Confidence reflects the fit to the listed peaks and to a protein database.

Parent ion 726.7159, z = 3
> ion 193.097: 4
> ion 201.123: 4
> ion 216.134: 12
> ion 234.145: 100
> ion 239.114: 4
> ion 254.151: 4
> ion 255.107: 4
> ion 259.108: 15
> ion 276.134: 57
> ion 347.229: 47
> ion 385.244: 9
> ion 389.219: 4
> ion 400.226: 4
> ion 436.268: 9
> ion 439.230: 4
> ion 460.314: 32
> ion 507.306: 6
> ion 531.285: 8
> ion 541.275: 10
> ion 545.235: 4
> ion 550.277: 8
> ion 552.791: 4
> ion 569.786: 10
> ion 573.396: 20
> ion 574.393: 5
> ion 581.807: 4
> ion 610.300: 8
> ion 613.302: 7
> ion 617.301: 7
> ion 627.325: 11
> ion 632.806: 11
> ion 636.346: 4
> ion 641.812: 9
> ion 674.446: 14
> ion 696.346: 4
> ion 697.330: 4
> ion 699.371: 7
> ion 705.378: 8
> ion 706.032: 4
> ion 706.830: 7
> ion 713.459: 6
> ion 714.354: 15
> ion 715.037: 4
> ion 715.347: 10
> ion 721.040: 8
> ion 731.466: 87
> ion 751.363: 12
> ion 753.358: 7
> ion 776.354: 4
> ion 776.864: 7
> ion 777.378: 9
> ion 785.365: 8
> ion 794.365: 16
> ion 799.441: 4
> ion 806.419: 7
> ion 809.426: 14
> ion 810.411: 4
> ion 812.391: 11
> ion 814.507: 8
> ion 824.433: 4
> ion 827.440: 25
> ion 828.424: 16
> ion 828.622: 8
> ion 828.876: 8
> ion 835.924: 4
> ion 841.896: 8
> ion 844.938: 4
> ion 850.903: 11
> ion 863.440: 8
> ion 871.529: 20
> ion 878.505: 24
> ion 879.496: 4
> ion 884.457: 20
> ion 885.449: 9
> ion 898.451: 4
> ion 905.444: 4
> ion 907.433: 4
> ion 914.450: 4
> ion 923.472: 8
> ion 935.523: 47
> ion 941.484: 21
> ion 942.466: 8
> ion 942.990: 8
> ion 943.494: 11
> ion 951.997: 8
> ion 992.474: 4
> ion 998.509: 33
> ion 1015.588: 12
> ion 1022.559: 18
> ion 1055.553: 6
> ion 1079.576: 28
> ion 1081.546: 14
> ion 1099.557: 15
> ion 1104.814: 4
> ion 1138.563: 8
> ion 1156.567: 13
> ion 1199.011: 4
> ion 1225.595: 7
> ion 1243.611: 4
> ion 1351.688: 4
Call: FQLTHSLGGGTGSGM(+15.99)GTLLLSK
Estimated confidence: low
Competing matches: FQLTHSLGGGTGSGM(+15.99)GTLLISK [low]
These differ only by I and L, which have the same mass.
Neutral mass: 2177.126 Da
Annotated peaks (top candidate): [(201.123, "int. SL"), (216.134, "y2-H2O"), (234.145, "y2"), (239.114, "int. TH"), (259.108, "b2-NH3"), (276.134, "b2"), (347.229, "y3"), (385.244, "int. GTLL"), (389.219, "b3"), (439.230, "int. LTHS"), (460.314, "y4"), (531.285, "y11-H2O++"), (541.275, "b11-H2O++"), (550.277, "b11++"), (569.786, "b12-H2O++"), (573.396, "y5"), (581.807, "y12-H2O++"), (610.300, "b5-NH3"), (613.302, "b13-H2O++"), (627.325, "b5"), (641.812, "b14-H2O++"), (674.446, "y6"), (696.346, "b6-H2O"), (697.330, "b6-NH3"), (705.378, "p-CH4SO+++"), (713.459, "y7-H2O"), (714.354, "b6"), (721.040, "p-NH3+++"), (731.466, "y7"), (794.365, "b17-H2O++"), (799.441, "a7"), (809.426, "b7-H2O"), (810.411, "b7-NH3"), (814.507, "y8-CH4SO"), (827.440, "b7"), (835.924, "y18-H2O++"), (844.938, "y18++"), (850.903, "b18-H2O++"), (871.529, "y9-CH4SO"), (878.505, "y8"), (884.457, "b8"), (923.472, "b9-H2O"), (935.523, "y9"), (941.484, "b9"), (942.990, "y20-H2O++"), (943.494, "y20-NH3++"), (951.997, "y20++"), (998.509, "b10"), (1022.559, "y10"), (1079.576, "y11"), (1081.546, "b11-H2O"), (1099.557, "b11"), (1138.563, "b12-H2O"), (1156.567, "b12"), (1225.595, "b13-H2O"), (1243.611, "b13"), (1351.688, "y15")]

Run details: Material from Homo sapiens was analysed. Experimental condition: run type: fraction series; material: cell lysate tryptic digest; method: 2D SCX-RP UHPLC-MS/MS, long gradients; fraction: SCX 100 mM salt step. Fragmentation by HCD.